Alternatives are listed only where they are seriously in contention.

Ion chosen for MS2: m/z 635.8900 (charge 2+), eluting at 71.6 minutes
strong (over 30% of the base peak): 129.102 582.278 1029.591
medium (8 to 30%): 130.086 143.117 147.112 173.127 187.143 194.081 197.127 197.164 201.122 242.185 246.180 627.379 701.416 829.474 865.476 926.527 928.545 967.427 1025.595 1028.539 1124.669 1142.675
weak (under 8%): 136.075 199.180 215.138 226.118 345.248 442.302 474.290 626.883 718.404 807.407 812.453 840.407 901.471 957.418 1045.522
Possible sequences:
1) KITVQNLEVVK - high
Precursor error: -0.1 ppm
Share of listed intensity explained: 75%
Cleavages seen: 9 of 10
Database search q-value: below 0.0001
Peak identities: {"129.102": "y1-H2O", "1029.591": "y9", "627.379": "parent-NH3++", "147.112": "y1", "1142.675": "y10", "829.474": "y7", "1025.595": "b9", "246.180": "y2", "926.527": "b8", "197.127": "int(IT-H2O)", "928.545": "y8", "242.185": "b2", "701.416": "y6", "130.086": "y1-NH3", "173.127": "int(TV-CO)", "187.143": "int(IT-CO)", "1124.669": "b10", "201.122": "int(TV)", "626.883": "parent-H2O++", "812.453": "y7-NH3", "442.302": "b4", "345.248": "y3", "215.138": "int(IT)", "474.290": "y4"}

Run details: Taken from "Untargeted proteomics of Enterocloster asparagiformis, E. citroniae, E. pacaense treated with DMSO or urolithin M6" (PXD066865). The sample: material: cell lysate; treatment: vehicle (DMSO); time: 4 h. The peptides come from proteins digested with trypsin. Source instrument: Orbitrap Fusion.